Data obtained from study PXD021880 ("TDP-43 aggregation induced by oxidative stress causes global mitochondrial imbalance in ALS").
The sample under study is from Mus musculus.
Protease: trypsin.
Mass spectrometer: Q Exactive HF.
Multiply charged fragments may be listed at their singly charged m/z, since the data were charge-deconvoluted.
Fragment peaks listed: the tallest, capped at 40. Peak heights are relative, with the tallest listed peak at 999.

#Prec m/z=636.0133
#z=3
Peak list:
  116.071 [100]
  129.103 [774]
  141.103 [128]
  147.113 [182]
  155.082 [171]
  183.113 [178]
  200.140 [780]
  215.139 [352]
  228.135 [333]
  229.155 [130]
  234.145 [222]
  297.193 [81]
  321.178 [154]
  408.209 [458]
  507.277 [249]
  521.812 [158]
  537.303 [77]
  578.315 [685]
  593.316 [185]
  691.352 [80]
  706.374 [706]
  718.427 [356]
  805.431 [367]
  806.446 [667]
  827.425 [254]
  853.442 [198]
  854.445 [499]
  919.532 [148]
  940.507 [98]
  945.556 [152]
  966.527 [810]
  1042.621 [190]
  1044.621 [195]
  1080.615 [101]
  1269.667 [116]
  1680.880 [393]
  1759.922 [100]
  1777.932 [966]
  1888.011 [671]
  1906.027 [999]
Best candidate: unknown
Observed mass: 1905.018 Da